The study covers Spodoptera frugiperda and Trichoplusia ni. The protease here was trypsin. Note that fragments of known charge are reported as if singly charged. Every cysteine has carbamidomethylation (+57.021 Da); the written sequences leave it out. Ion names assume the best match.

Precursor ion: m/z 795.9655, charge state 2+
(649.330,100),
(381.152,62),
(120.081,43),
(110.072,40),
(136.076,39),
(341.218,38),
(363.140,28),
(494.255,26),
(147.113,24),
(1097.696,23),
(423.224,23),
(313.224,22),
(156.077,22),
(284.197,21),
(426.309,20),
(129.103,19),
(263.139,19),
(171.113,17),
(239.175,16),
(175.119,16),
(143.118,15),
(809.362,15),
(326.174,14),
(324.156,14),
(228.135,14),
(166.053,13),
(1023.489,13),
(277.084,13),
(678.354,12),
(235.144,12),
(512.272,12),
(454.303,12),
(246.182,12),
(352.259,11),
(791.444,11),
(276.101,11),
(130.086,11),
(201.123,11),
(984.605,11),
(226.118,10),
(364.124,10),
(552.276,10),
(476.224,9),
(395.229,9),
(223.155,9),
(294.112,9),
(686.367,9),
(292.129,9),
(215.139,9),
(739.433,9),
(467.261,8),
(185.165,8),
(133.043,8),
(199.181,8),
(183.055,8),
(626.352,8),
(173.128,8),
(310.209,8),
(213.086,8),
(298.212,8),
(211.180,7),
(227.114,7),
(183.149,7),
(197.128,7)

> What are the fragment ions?
147.113: y1 +K, 246.182: y2 +V, 984.605: y9, 1097.696: y10 +L, 381.152: b3 +ENH, 678.354: b6 +ILA, 791.444: b7 +L, 129.103: y1-H2O, 130.086: y1-NH3, 363.140: b3-H2O, 364.124: b3-NH3, 476.224: b4-H2O, 284.197: internal-AIV, 298.212: internal-ILA, 110.072: immonium H

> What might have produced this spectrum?
  ENHILALIEQAIVK 99%

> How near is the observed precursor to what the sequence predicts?
A theoretical m/z of 795.9643 puts the error at +1.5 ppm.

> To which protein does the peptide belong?
SFRICE_013403 (SFRICE_013403, A0A2H1WEC8, Spodoptera frugiperda), residues 10 to 23; the same sequence is also encoded elsewhere (other genes: 2).